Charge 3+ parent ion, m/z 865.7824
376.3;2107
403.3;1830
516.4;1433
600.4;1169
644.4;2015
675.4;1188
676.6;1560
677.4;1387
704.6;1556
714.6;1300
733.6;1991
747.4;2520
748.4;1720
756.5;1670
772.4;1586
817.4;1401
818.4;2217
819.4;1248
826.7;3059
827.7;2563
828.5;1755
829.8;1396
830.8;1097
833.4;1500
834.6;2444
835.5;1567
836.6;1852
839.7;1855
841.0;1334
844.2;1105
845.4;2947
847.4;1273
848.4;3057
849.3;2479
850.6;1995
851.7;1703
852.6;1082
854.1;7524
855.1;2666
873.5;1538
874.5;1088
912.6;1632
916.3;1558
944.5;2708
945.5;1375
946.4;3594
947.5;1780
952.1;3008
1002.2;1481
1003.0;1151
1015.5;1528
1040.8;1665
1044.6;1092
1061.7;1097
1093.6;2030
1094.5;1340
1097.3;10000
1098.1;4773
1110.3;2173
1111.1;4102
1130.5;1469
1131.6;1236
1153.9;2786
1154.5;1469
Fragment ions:
403.3,y3
516.4,y4
644.4,y5
772.4,y6
873.5,y7
944.5,y8
1015.5,y9
1130.5,y10
600.4,b4
747.4,b5
818.4,b6
946.4,b7
1093.6,b8
733.6,b12++
826.7,b14++
912.6,b16++
1040.8,b18++
1097.3,b19++
1153.9,b20++
819.4,b6 iso1
874.5,y7 iso1
945.5,y8 iso1
947.5,b7 iso1
1094.5,b8 iso1
1131.6,y10 iso1
Proposed peptide: (+229.16)-EVAAFAQFGSDLDAATQQLLS(+27.99)R
Est. probability: 0.85
PTMs: a TMT 6/10/11-plex tag on the N-terminus and formylation on S21; Formula: C111[13C]4H180N29[15N]O38; Explained intensity: 41%; Bond coverage: 14 of 21; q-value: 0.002; Source protein: ATP synthase F(1) complex subunit alpha, mitochondrial (ATP5F1A, P25705); Organism: Homo sapiens

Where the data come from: The specimen is from Homo sapiens. The sample: strain: OCI-AML3; material: cells. Digestion: trypsin. Note that fragmentation was by CID. The fragment scans are low resolution (about ±0.5 m/z).